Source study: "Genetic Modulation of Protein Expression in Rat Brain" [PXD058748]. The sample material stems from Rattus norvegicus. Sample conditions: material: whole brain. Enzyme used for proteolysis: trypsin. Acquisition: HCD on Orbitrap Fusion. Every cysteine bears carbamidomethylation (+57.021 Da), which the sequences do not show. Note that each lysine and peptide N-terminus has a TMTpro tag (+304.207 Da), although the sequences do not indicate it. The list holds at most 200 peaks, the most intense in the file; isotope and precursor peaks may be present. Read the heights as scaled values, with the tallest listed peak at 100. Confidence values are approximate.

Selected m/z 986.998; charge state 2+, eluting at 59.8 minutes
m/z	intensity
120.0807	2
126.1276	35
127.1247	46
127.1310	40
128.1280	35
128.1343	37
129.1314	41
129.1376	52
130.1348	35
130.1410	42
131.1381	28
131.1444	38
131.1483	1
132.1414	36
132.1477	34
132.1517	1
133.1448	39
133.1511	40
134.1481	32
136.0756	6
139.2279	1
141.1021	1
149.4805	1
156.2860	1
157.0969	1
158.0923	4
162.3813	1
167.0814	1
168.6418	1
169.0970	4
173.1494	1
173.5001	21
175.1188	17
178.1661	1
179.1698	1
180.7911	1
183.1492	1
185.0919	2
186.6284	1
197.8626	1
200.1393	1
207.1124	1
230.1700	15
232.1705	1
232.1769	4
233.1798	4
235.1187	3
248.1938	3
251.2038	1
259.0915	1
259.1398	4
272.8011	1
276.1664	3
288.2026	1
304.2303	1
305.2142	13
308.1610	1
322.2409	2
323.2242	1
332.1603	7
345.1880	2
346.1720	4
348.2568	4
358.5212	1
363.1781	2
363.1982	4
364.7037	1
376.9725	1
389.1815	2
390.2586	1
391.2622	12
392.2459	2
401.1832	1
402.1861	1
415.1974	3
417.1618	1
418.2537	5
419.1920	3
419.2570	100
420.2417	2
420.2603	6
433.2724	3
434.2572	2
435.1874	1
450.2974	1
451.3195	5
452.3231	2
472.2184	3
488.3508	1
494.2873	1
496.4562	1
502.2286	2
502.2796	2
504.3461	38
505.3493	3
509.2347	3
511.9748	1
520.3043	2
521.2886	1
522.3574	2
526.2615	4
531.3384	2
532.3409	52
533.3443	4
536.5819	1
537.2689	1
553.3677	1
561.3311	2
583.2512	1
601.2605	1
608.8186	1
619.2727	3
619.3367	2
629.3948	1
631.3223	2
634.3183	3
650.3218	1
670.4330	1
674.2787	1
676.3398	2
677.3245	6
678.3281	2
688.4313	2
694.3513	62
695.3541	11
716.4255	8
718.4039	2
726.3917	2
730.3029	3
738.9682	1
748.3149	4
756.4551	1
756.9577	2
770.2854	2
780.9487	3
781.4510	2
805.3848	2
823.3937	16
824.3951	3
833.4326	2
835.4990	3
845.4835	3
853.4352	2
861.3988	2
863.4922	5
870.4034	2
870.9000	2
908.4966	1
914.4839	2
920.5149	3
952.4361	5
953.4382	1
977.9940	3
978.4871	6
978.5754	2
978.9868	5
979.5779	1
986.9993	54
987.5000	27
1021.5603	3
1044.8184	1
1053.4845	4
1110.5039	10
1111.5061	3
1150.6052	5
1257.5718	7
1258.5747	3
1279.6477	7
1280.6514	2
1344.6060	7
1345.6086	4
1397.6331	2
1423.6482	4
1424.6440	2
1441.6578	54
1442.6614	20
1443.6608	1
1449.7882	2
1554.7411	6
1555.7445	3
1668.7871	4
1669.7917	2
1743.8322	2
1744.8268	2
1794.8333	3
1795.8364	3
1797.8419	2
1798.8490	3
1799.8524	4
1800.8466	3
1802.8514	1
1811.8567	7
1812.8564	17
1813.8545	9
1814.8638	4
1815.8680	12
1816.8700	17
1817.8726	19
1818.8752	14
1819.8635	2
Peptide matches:
1. NLPSFGTEEPAYSTR	99%
Elemental formula: C81[13C]7H134N20[15N]2O29
Theoretical neutral mass: 1971.9863 Da
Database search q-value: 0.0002
Measured neutral mass: 1971.981 Da
Order taken from the database: P10-A11
Explained peaks: 120.0807 imm F; 126.1276 reporter ion; 127.1247 reporter ion; 127.1310 reporter ion; 128.1280 reporter ion; 128.1343 reporter ion; 129.1314 reporter ion; 129.1376 reporter ion; 130.1348 reporter ion; 130.1410 reporter ion; 131.1381 reporter ion; 131.1444 reporter ion; 131.1483 reporter ion; 132.1414 reporter ion; 132.1477 reporter ion; 132.1517 reporter ion; 133.1448 reporter ion; 133.1511 reporter ion; 134.1481 reporter ion; 136.0756 imm Y; 141.1021 internal-PA-CO; 157.0969 internal-PS-CO; 158.0923 y1-NH3; 167.0814 internal-PS-H2O; 169.0970 internal-PA; 175.1188 y1; 185.0919 internal-PS; 259.0915 internal-EE; 259.1398 y2-NH3; 276.1664 y2; 305.2142 cleaved tag; 332.1603 internal-PSF; 345.1880 y3-H2O; 346.1720 y3-NH3; 363.1982 y3; 389.1815 internal-PSFG; 391.2622 a1; 417.1618 internal-GTEE; 419.1920 internal-PAYS; 419.2570 b1; 420.2603 b1 13C; 435.1874 internal-FGTE; 504.3461 a2; 505.3493 a2 13C; 509.2347 y4-NH3; 526.2615 y4; 532.3409 b2; 533.3443 b2 13C; 619.2727 internal-PSFGTE; 629.3948 b3; 676.3398 y6-H2O; 677.3245 y6-NH3; 678.3281 y6-NH3 13C; 688.4313 a4; 694.3513 y6; 695.3541 y6 13C; 716.4255 b4; 805.3848 y7-H2O; 823.3937 y7; 824.3951 y7 13C; 835.4990 a5; 845.4835 b5-H2O; 863.4922 b5; 920.5149 b6; 952.4361 y8; 953.4382 y8 13C; 977.9940 precursor-H2O++; 978.4871 precursor-NH3++; 978.9868 precursor-NH3++ 13C; 986.9993 precursor++; 987.5000 precursor++ 13C; 1021.5603 b7; 1053.4845 y9; 1110.5039 y10; 1111.5061 y10 13C; 1150.6052 b8; 1257.5718 y11; 1258.5747 y11 13C; 1279.6477 b9; 1280.6514 b9 13C; 1344.6060 y12; 1345.6086 y12 13C; 1423.6482 y13-H2O; 1424.6440 y13-H2O 13C; 1441.6578 y13; 1442.6614 y13 13C; 1443.6608 y13 13C2; 1554.7411 y14; 1555.7445 y14 13C